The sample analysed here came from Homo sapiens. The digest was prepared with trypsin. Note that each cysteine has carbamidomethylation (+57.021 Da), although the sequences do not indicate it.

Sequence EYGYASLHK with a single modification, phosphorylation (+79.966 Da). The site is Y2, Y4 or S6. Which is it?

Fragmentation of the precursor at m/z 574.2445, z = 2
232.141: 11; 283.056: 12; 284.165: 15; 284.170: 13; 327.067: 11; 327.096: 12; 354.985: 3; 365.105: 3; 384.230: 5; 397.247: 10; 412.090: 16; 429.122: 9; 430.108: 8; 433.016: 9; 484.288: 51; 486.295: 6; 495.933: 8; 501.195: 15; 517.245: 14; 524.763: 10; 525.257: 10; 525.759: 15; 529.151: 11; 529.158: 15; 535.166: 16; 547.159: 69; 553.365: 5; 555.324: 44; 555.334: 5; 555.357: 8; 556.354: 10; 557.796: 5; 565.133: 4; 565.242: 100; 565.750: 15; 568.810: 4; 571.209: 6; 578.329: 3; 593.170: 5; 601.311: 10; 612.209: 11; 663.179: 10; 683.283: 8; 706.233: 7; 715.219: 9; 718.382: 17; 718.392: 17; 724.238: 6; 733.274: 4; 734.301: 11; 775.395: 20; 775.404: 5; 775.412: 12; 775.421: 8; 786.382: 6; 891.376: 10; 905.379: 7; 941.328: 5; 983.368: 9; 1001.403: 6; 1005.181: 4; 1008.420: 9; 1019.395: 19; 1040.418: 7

Y2 carries the modification: EY[Phospho]GYASLHK. Supporting ion data: b3 at 430.108, y6 at 718.392 and y7 at 775.412. Fit: Y2, not Y4. Putting the modification on Y2 matches y4 at 484.288, y5 at 555.324 and y6 at 718.392; putting it on S6 does not.

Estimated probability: 0.99
Annotation:
- 284.170: y2
- 412.090: b3-H2O
- 430.108: b3
- 484.288: y4
- 501.195: b8++
- 525.257: prec-H3PO4++
- 555.324: y5
- 565.242: prec-H2O++
- 593.170: b4
- 718.392: y6
- 775.412: y7
- 983.368: b8-H2O
- 1001.403: y8-NH3